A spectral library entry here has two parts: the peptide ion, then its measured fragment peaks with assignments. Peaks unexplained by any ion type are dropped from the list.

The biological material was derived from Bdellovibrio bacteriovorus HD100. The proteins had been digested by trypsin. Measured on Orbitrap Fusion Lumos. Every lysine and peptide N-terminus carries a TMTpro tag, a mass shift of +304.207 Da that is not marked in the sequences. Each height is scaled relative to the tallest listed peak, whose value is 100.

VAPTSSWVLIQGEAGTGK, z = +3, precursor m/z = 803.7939
159.091	87	imm W
242.149	6	int. IQ
274.118	5	int. SW
297.119	5	int. QGE-H2O
299.170	5	int. IQG
305.214	9	intact tag
315.129	7	int. QGE
376.287	5	a(1)
404.281	30	b(1)
451.318	39	y(1)
475.318	42	b(2)
508.340	65	y(2)
517.283	39	y(8)-H2O^2
609.388	31	y(3)
648.399	13	y(4)-H2O
666.409	85	y(4)
673.420	13	b(4)
737.445	40	y(5)
760.450	27	b(5)
829.472	82	b(6)-H2O
847.481	100	b(6)
866.485	14	y(6)
905.500	15	y(7)-H2O
923.511	47	y(7)
1005.564	8	a(7)
1015.554	11	b(7)-H2O
1033.564	43	b(7)
1051.570	15	y(8)
1132.630	36	b(8)
1164.652	6	y(9)
1245.709	17	b(9)
1358.793	7	b(10)
Probability: 99%

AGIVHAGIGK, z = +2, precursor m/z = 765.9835
305.214	14	intact tag
348.255	8	a(1)
376.251	29	b(1)
379.207	3	int. HAGI
427.263	4	b(6)^2
433.272	38	b(2)
443.776	9	y(6)^2
451.319	19	y(1)
455.776	8	b(7)^2
508.341	66	y(2)
518.361	31	a(3)
546.356	92	b(3)
578.364	7	y(9)^2
617.429	8	a(4)
621.423	17	y(3)
645.424	100	b(4)
678.446	83	y(4)
749.483	82	y(5)
754.489	19	a(5)
756.977	13	precursor-H2O^2
782.483	83	b(5)
853.520	48	b(6)
886.541	89	y(6)
910.541	35	b(7)
985.610	40	y(7)
995.632	15	a(8)
1023.626	33	b(8)
1080.641	10	b(9)
1155.716	22	y(9)
Probability: 99%

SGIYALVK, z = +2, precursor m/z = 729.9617
305.214	20	intact tag
348.190	4	int. IYA
364.253	3	a(1)
392.245	26	b(1)
405.211	5	int. GIYA
449.267	37	b(2)
451.319	93	y(1)
534.356	39	a(3)
550.387	53	y(2)
562.351	70	b(3)
663.471	46	y(3)
697.418	11	a(4)
720.956	11	precursor-H2O^2
725.413	57	b(4)
734.508	41	y(4)
768.454	5	a(5)
796.450	98	b(5)
881.538	10	a(6)
897.570	45	y(5)
909.534	100	b(6)
980.612	5	a(7)
1008.602	64	b(7)
1010.660	3	y(6)
1067.674	17	y(7)
Probability: 99%

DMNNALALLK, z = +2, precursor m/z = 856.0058
305.213	18	intact tag
420.239	8	b(1)
451.320	100	y(1)
564.402	26	y(2)
665.324	9	b(3)
677.486	17	y(3)
748.523	14	y(4)
779.368	15	b(4)
847.490	9	precursor-NH3^2
850.399	22	b(5)
861.610	7	y(5)
932.643	7	y(6)
963.485	24	b(6)
1034.523	34	b(7)
1147.613	16	b(8)
1260.689	7	b(9)
Probability: 99%

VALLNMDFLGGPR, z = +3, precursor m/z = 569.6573
120.080	14	imm F
228.134	6	int. LN
246.091	4	int. NM
250.153	3	y(5)^2
255.145	12	y(2)-NH3
272.172	2	y(2)
305.215	5	intact tag
312.166	5	y(3)-NH3
329.193	7	y(3)
361.117	4	int. NMD
369.189	10	y(4)-NH3
376.288	5	a(1)
386.214	43	y(4)
404.282	28	b(1)
475.319	71	b(2)
482.269	3	y(5)-NH3
499.297	26	y(5)
560.410	7	a(3)
588.403	100	b(3)
646.366	42	y(6)
673.492	3	a(4)
701.487	24	b(4)
761.392	31	y(7)
787.533	3	a(5)
815.529	19	b(5)
892.433	18	y(8)
989.447	5	y(9)-NH3
1006.474	19	y(9)
1044.572	7	b(7)-NH3
1061.595	5	b(7)
Probability: 99%